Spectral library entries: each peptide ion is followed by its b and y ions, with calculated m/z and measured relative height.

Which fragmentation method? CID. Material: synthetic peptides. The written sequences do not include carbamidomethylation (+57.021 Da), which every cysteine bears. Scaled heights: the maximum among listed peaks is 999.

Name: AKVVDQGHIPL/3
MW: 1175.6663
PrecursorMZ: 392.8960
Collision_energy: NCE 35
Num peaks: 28
132.102 46 y1
150.108 1 b3++
200.139 22 b2
229.155 145 y2
240.152 2 y4++
257.155 24 b5++
299.208 11 b3
321.184 74 b6++
332.692 91 y6++
342.239 27 y3
349.695 157 b7++
398.276 21 b4
418.225 49 b8++
439.740 17 y8++
474.767 608 b9++
479.298 7 y4
489.274 73 y9++
513.303 47 b5
523.293 999 b10++
536.319 103 y5
553.322 37 y10++
641.362 4 b6
664.378 14 y6
698.383 2 b7
779.405 2 y7
835.442 6 b8
878.473 1 y8
948.526 1 b9

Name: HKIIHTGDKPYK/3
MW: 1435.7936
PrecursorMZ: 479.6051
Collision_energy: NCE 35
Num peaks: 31
147.113 9 y1
190.126 2 b3++
204.118 1 y3++
266.161 51 b2
268.166 3 y4++
310.176 10 y2
315.198 207 b5++
354.190 7 y6++
365.722 78 b6++
379.245 24 b3
394.232 27 b7++
404.714 66 y7++
407.229 41 y3
451.746 132 b8++
473.243 999 y8++
492.329 32 b4
515.793 53 b9++
529.785 29 y9++
535.324 88 y4
564.320 9 b10++
586.327 107 y10++
629.388 39 b5
645.851 210 b11++
650.351 93 y5
650.375 93 y11++
707.372 70 y6
787.457 2 b7
808.420 90 y7
902.484 9 b8
945.479 4 y8
1030.579 4 b9

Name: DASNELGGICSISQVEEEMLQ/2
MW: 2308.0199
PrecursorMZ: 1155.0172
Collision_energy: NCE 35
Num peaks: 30
388.146 35 b4
391.201 32 y3
517.189 55 b5
520.244 47 y4
630.273 154 b6
649.286 58 y5
687.294 39 b7
744.316 38 b8
778.329 137 y6
857.400 396 b9
877.397 166 y7
1005.456 148 y8
1017.431 246 b10
1092.488 999 y9
1104.463 106 b11
1205.572 68 y10
1217.547 707 b12
1292.604 189 y11
1304.579 129 b13
1432.637 160 b14
1452.635 582 y12
1531.706 308 b15
1565.719 27 y13
1622.740 95 y14
1660.748 138 b16
1679.761 217 y15
1789.791 66 b17
1792.846 56 y16
1918.833 114 b18
1921.888 23 y17

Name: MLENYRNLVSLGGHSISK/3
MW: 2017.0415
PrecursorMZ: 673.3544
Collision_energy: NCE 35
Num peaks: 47
234.145 25 y2
245.132 56 b2
286.164 24 y5++
314.674 33 y6++
343.185 72 y7++
347.229 28 y3
374.174 16 b3
399.727 104 y8++
404.195 15 b6++
434.261 122 y4
443.243 191 y9++
461.216 73 b7++
488.217 85 b4
517.758 285 b8++
549.319 88 y11++
567.292 161 b9++
571.320 109 y5
606.341 85 y12++
610.808 260 b10++
628.341 264 y6
651.281 367 b5
667.350 130 b11++
684.391 45 y13++
685.363 655 y7
695.861 67 b12++
724.372 24 b13++
765.923 71 y14++
792.901 84 b14++
798.447 242 y8
807.382 118 b6
822.944 221 y15++
836.417 125 b15++
885.479 999 y9
887.466 800 y16++
892.959 171 b16++
921.425 137 b7
936.475 244 b17++
944.008 274 y17++
984.547 167 y10
1034.509 202 b8
1097.631 38 y11
1133.577 155 b9
1211.674 9 y12
1220.609 50 b10
1333.693 32 b11
1390.715 16 b12
1447.736 2 b13

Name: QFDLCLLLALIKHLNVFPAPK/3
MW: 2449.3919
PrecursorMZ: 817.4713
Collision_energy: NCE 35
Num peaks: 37
244.166 124 y2
276.134 45 b2
280.166 16 y5++
315.203 37 y3
391.161 70 b3
412.255 164 y4
443.263 71 y8++
504.245 167 b4
511.793 573 y9++
559.324 399 y5
575.840 186 y10++
632.382 204 y11++
658.392 162 y6
664.276 517 b5
688.924 499 y12++
724.443 605 y13++
772.435 572 y7
777.360 198 b6
783.447 350 b13++
837.527 492 y15++
885.519 244 y8
890.444 79 b7
894.069 753 y16++
946.545 34 b16++
974.084 999 y17++
1003.528 75 b8
1022.578 460 y9
1030.626 313 y18++
1074.565 67 b9
1150.673 98 y10
1152.651 52 b20++
1161.674 158 y20++
1187.649 40 b10
1263.757 29 y11
1300.733 75 b11
1376.841 21 y12
1447.878 3 y13

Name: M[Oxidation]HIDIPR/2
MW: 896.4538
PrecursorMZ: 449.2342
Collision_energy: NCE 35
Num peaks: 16
175.119 39 y1
257.110 26 b4++
272.172 304 y2
285.102 473 b2
307.187 5 y5++
313.652 1 b5++
362.178 5 b6++
375.716 168 y6++
385.256 578 y3
398.186 439 b3
500.283 723 y4
513.213 382 b4
613.367 999 y5
626.297 218 b5
723.349 21 b6
750.426 79 y6

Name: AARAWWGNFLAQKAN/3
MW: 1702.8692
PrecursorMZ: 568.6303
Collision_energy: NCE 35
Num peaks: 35
204.098 6 y2
266.148 8 y5++
278.653 2 b5++
299.183 6 b3
322.690 37 y6++
332.193 30 y3
370.220 4 b4
371.693 9 b6++
396.224 39 y7++
400.204 15 b7++
453.246 21 y8++
457.225 28 b8++
460.251 85 y4
481.756 14 y9++
530.759 146 b9++
531.289 556 y5
556.299 36 b5
587.301 170 b10++
622.820 138 b11++
644.373 152 y6
686.849 98 b12++
703.354 5 y12++
742.378 32 b6
750.897 151 b13++
781.405 2 y13++
786.415 999 b14++
791.441 27 y7
799.400 17 b7
905.484 4 y8
913.443 30 b8
962.505 5 y9
1060.511 31 b9
1173.595 3 b10
1244.632 2 b11
1372.691 1 b12

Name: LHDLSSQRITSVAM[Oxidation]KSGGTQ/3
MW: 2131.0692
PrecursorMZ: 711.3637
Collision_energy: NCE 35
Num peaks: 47
240.134 3 b4++
248.124 4 y2
251.150 122 b2
305.146 3 y3
327.166 6 b6++
362.167 2 y4
366.177 68 b3
398.187 9 y8++
449.199 15 y5
469.246 27 b8++
479.261 29 b4
491.237 21 y10++
525.788 56 b9++
541.761 3 y11++
566.293 18 b5
576.312 77 b10++
577.294 38 y6
619.828 43 b11++
653.325 18 b6
669.362 103 b12++
676.354 16 y13++
704.881 24 b13++
724.329 41 y7
740.383 19 y14++
778.398 52 b14++
781.384 7 b7
783.899 93 y15++
795.367 112 y8
827.415 199 y16++
842.446 32 b15++
883.957 230 y17++
885.962 34 b16++
894.435 28 y9
914.473 20 b17++
937.485 11 b8
941.470 999 y18++
981.467 47 y10
993.507 88 b19++
1050.569 5 b9
1082.515 18 y11
1151.617 14 b10
1195.599 3 y12
1238.649 3 b11
1337.717 13 b12
1408.754 2 b13
1555.790 2 b14
1566.790 1 y15

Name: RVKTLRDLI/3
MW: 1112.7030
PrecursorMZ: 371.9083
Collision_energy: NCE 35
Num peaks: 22
132.102 117 y1
192.640 4 b3++
243.163 41 b4++
245.186 97 y2
256.177 62 b2
315.203 36 y5++
360.213 79 y3
365.727 595 y6++
377.756 13 b6++
384.272 284 b3
429.774 7 y7++
435.269 591 b7++
479.308 3 y8++
485.319 5 b4
491.811 999 b8++
516.314 68 y4
598.404 1 b5
629.398 78 y5
730.446 21 y6
754.505 1 b6
858.541 1 y7
957.609 1 y8